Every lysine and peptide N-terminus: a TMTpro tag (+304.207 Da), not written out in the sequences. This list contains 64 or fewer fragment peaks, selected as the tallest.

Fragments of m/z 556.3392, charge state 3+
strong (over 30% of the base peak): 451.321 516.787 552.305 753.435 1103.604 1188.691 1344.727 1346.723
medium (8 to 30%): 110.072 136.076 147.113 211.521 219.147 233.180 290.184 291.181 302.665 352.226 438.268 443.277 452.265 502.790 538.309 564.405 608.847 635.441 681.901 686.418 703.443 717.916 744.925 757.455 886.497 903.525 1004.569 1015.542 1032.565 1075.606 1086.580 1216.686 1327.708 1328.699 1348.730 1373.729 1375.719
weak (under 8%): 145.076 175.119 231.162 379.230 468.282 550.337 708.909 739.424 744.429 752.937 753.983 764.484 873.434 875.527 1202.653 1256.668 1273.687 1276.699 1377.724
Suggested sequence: RIEAEEAIK (secure, 99%)
Elemental formula: C61[13C]14H129N15[15N]4O22 | Calculated mass: 1665.9911 Da | Error: +2.8 ppm | Matched intensity: 43% | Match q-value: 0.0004 | Order not fixed by the main ion series: I2-E3, A4-E5
Annotated peaks: b1++ at 231.162 | b3++ at 352.226 | b4-NH3++ at 379.230 | y1 at 451.321 | b5++ at 452.265 | b6++ at 516.787 | prec-H2O+++ at 550.337 | b7++ at 552.305 | y2 at 564.405 | b8++ at 608.847 | y3 at 635.441 | b3-NH3 at 686.418 | b3 at 703.443 | b4-NH3 at 757.455 | y4 at 764.484 | a5 at 875.527 | b5-NH3 at 886.497 | b5 at 903.525 | a6 at 1004.569 | b6-NH3 at 1015.542 | b6 at 1032.565 | y7-H2O at 1075.606 | b7-NH3 at 1086.580 | b7 at 1103.604 | y8-H2O at 1188.691 | b8 at 1216.686

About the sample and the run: The sample was obtained from Mus musculus. The proteins had been digested by trypsin. Run on Q Exactive HF-X, fragmented with HCD.